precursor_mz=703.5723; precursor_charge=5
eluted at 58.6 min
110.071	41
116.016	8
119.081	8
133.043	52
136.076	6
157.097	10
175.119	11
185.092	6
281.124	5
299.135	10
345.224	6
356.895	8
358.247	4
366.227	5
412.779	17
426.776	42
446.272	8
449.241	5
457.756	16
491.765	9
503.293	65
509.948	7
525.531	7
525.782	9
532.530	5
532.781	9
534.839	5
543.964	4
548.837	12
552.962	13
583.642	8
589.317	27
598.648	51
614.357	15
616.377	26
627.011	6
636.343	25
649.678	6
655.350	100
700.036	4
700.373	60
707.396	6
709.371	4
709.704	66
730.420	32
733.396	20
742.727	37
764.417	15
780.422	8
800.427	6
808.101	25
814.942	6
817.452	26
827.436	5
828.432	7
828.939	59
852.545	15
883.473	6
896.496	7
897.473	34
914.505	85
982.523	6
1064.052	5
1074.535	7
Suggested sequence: [TMT6plex]-K[TMT6plex]AGHPFMWNEHLGYVLTC[Carbamidomethyl]PSNLGTGLR
How sure: near certain, 99%
Alternatives: none found
Mods: a TMT 6/10/11-plex tag on the N-terminus, a TMT 6/10/11-plex tag on K1 and carbamidomethylation on C18
Calculated monoisotopic mass: 3512.8215 Da
Bond coverage: 22 of 26
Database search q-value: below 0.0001
Protein: Creatine kinase M-type (Ckm, P07310)
Species: Mus musculus
Matched peaks:
110.071	41 <H immonium>
116.016	8 <n/a>
119.081	8 <n/a>
133.043	52 <C(cam) immonium>
136.076	6 <Y immonium>
157.097	10 <int PS-CO>
175.119	11 <y1>
185.092	6 <int PS>
281.124	5 <int PSN-H2O>
299.135	10 <int PSN>
345.224	6 <y3>
356.895	8 <n/a>
358.247	4 <b3++>
366.227	5 <b6+++>
412.779	17 <n/a>
426.776	42 <b4++>
446.272	8 <y4>
449.241	5 <y9-NH3++>
457.756	16 <y9++>
491.765	9 <n/a>
503.293	65 <y5>
509.948	7 <b9+++>
525.531	7 <n/a>
525.782	9 <n/a>
532.530	5 <n/a>
532.781	9 <n/a>
534.839	5 <n/a>
543.964	4 <n/a>
548.837	12 <b6++>
552.962	13 <b10+++>
583.642	8 <n/a>
589.317	27 <n/a>
598.648	51 <b11+++>
614.357	15 <b7++>
616.377	26 <y6>
627.011	6 <n/a>
636.343	25 <b12+++>
649.678	6 <n/a>
655.350	100 <b13+++>
700.036	4 <n/a>
700.373	60 <n/a>
707.396	6 <b8++>
709.371	4 <n/a>
709.704	66 <b14+++>
730.420	32 <y7>
733.396	20 <n/a>
742.727	37 <b15+++>
764.417	15 <b9++>
780.422	8 <b16+++>
800.427	6 <y8-NH3>
808.101	25 <n/a>
814.942	6 <n/a>
817.452	26 <y8>
827.436	5 <n/a>
828.432	7 <n/a>
828.939	59 <b10++>
852.545	15 <b4>
883.473	6 <n/a>
896.496	7 <y9-H2O>
897.473	34 <b11++>
914.505	85 <y9>
982.523	6 <b13++>
1064.052	5 <b14++>
1074.535	7 <y10>

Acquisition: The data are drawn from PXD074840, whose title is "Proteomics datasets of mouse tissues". Species sampled: Mus musculus. Experimental condition: strain: C57BL/6N; sex: male and female mixed in TMT set. Enzymatic digestion was performed using trypsin. MS/MS on Orbitrap Exploris 240, fragmentation by HCD.